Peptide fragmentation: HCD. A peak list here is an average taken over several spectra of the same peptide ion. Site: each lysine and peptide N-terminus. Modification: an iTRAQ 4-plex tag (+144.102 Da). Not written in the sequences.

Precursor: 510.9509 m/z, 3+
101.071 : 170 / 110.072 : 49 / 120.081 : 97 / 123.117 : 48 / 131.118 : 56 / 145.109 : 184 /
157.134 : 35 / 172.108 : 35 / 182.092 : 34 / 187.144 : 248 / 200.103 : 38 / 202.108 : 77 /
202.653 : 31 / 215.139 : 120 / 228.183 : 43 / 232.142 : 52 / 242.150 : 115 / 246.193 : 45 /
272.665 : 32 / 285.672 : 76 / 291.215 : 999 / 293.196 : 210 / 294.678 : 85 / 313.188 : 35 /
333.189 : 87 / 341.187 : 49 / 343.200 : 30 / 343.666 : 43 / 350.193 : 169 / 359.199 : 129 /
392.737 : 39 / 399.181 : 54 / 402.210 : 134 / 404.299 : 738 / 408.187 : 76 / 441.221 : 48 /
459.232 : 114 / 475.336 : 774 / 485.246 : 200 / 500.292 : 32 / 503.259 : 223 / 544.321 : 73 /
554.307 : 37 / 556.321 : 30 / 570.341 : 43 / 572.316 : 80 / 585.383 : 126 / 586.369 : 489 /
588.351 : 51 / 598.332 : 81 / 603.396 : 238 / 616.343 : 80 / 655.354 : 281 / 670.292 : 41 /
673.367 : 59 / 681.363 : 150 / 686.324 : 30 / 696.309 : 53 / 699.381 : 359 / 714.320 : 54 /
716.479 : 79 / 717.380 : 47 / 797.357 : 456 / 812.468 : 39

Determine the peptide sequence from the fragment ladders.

Precursor record: m/z 510.9509 | charge 3+ | neutral mass 1529.831 Da.

The y series is read from the C-terminus and starts from water plus a proton (19.018):
y1 291.215: +272.197 = K(+144.10)
y2 404.299: +113.084 = L/I
y3 475.336: +71.037 = A
y4 603.396: +128.060 = Q
y5 716.479: +113.083 = L/I
Subtract the last y ion from the whole peptide (MH+): 814.36 = a stretch of undetermined residues

With a proton (1.007) as the starting point, the b ladder from the N-terminus reads:
b1 232.142: +231.135 = S with the terminal +144.10
b2 333.189: +101.047 = T
b ion 714.320: +381.131 = a stretch of undetermined residues

From b 714.320, y 716.479 and the neutral mass: 101.05 = T

Together the steps give ST<gap 381.131>TLQALK, with each open stretch written as its mass. Any L could be I.

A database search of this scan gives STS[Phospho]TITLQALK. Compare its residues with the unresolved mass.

S[Phospho]TI weighs 381.130, for the gap of 381.131.
Whole peptide: calculated 1529.831 Da, measured 1529.831.

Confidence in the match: 90%
Other candidates: STST[Phospho]ITLQALK (5%)
Fragment ions (first sequence): 101.071 -> Imm-Q, 145.109 -> cleaved tag, 172.108 -> int. QA-CO, 187.144 -> int. TI-CO, 200.103 -> int. QA, 202.653 -> y2++, 215.139 -> int. TI, 232.142 -> b1, 242.150 -> int. LQ, 291.215 -> y1, 313.188 -> int. LQA, 333.189 -> b2, 343.200 -> int. TLQ, 402.210 -> b3-H3PO4, 404.299 -> y2, 475.336 -> y3, 503.259 -> b4-H3PO4, 585.383 -> y4-H2O, 586.369 -> y4-NH3, 603.396 -> y4, 616.343 -> b5-H3PO4, 686.324 -> a5, 696.309 -> b5-H2O, 714.320 -> b5, 716.479 -> y5, 797.357 -> b6-H2O